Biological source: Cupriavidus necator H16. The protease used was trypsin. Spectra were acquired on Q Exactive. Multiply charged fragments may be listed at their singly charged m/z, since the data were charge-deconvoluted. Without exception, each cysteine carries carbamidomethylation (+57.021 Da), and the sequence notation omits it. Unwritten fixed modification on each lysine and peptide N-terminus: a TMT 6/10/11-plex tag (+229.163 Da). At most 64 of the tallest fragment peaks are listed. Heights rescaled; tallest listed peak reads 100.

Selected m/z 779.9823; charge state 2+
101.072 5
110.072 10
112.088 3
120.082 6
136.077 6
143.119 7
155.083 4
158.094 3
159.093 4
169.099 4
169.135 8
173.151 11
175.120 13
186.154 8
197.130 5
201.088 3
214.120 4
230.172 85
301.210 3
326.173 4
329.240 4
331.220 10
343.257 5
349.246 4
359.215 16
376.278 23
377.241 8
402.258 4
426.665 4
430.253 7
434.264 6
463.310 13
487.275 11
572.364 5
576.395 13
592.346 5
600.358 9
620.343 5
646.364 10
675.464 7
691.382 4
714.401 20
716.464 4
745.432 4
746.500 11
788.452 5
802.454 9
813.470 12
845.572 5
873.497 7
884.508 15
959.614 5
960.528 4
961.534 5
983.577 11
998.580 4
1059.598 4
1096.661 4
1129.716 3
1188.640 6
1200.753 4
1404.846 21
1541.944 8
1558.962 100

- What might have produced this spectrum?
  AQAEALAVISK
How sure: 99%
Other candidates: none

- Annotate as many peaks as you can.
  immonium Q 101.072, tag ion 230.172, b1 301.210, y1 376.278, y2 463.310, y3 576.395, y4 675.464, y5 746.500, b6 813.470, b7 884.508, b8 983.577, b9 1096.661, precursor 1558.962